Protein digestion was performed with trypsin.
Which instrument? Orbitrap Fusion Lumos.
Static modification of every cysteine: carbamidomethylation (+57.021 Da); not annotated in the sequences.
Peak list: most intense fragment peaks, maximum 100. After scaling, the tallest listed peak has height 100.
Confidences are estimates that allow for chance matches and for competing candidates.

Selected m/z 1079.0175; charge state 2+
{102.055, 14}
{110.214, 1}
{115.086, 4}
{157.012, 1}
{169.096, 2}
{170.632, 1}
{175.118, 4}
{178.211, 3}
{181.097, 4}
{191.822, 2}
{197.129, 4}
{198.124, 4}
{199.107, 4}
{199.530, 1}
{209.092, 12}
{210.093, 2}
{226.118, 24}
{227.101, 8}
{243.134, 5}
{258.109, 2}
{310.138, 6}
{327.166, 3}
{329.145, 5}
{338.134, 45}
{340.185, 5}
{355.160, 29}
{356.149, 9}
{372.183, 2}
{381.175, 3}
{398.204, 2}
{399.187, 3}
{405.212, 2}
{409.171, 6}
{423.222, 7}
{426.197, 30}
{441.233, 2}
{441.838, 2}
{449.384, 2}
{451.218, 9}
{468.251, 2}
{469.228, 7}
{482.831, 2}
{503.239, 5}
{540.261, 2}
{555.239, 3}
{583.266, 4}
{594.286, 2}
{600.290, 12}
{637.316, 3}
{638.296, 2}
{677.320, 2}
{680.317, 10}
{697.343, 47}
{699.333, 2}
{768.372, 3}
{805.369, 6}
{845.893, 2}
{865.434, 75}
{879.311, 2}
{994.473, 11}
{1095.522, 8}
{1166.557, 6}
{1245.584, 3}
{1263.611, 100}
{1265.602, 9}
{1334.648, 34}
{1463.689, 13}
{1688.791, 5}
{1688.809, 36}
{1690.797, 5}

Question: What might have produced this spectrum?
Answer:
1. EPELPQEAPATEPAPPPACR - 99%

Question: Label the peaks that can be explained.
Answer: y1 (175.12), y4 (503.24), y5 (600.29), y6 (697.34), y8 (865.43), y9 (994.47), y10 (1095.52), y11 (1166.56), y12 (1263.61), y13 (1334.65), y14 (1463.69), y16 (1688.81), b2 (227.10), b4 (469.23), y5-NH3 (583.27), y6-NH3 (680.32), b2-H2O (209.09), b3-H2O (338.13), b4-H2O (451.22), b7-H2O (805.37), a1 (102.06), a2 (199.11), a4 (441.23), internal-AP (169.10), internal-PQ-CO (198.12), internal-PQ (226.12), internal-EL (243.13), internal-QE (258.11), internal-QEA (329.15), internal-PEL (340.19), internal-PQE (355.16), internal-PATE (399.19), internal-PQEA (426.20), internal-PQEAPA (594.29), b2-H2O M+1 (210.09)

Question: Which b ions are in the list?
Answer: b2 and b4.

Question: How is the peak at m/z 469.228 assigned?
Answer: Peak m/z 469.228 -> b4: the first 4 residues (EPEL), charge 1+.